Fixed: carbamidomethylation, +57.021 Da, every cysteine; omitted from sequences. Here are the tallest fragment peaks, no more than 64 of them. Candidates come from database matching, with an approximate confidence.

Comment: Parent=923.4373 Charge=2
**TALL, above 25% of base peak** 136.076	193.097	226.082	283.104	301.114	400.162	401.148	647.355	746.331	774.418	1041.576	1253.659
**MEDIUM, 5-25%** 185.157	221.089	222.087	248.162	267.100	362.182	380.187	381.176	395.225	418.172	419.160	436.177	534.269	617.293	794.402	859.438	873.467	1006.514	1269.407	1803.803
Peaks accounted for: Imm-Y at 136.076, y9 at 1041.576, b2-18 at 226.082, y6 at 774.418, y11 at 1253.659, b3-18 at 283.104, b3 at 301.114, internal-PAVHEI at 647.355, internal-PAVHE at 534.269, y3 at 395.225, y7 at 873.467, internal-PDPA at 381.176, y2 at 248.162
Top candidate: ENGYEPDPAVHEIFTK (prob. 90%)
Modified residues: none; Chemical formula: C83H120N20O28; Matched intensity: 56%; Source protein: Formate acetyltransferase (pflB, A0A0H2ZQE4); Protein positions: 127-142; Protein's organism: Streptococcus pneumoniae; Observed mass: 1844.860 Da; Stretches of unproven order: E1-G3, Y4-E5, P6-D7, P8-A9, H11-I13, T15-K16

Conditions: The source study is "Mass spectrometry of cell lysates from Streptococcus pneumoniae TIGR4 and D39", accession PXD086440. Species in the dataset: Streptococcus pneumoniae TIGR4 and Streptococcus pneumoniae D39. Conditions of this sample: strain: TIGR4; genotype: wild type; material: cell lysate; extract: size-exclusion fractions 4-5, >10 kDa, SDS-PAGE band. The proteins underwent trypsin digestion. The mass spectrometer used for acquisition was Q Exactive HF.